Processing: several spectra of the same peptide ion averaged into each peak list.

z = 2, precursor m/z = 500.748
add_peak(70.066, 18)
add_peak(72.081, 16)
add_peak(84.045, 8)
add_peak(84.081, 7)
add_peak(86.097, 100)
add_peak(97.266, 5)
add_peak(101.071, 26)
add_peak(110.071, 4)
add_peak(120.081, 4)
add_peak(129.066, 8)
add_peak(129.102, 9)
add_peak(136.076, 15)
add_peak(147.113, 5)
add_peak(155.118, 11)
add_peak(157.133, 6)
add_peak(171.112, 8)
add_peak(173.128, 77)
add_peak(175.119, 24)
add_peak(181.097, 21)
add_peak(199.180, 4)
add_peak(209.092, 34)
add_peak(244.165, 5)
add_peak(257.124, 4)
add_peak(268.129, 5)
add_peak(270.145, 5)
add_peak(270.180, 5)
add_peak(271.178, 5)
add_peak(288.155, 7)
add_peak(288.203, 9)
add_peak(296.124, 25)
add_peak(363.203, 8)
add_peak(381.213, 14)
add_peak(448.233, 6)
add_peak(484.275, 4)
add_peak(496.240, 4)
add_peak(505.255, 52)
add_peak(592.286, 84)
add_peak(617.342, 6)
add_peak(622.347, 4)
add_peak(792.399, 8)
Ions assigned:
ion	m/z
y1	175.119
y2	288.203
y3	448.233
y4	505.255
y5	592.286
y7	792.399
b2	209.092
b3	296.124
b5	496.240
y2-NH3	271.178
a1	84.045
a2	181.097
a3	268.129
int. SLS-H2O	270.145
int. SLS	288.155
imm. P	70.066
imm. L/I	86.097
Interpretation: Q(pyro)PSLSGC(cam)LR
Match probability: 0.99
Lower-ranked matches: -
Modifications: cyclisation to pyroglutamate on Q1 and carbamidomethylation on C7
Calculated monoisotopic mass: 999.4808 Da
Matched intensity: 62%
Cleavages seen: 7 of 8
Protein: Histidinol-phosphate aminotransferase (hisC, P06986)
Residues: 327-335
Protein's organism: Escherichia coli
Order not shown by the fragments: Q1-P2

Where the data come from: The sample is from Escherichia coli. Fragmentation mode: HCD.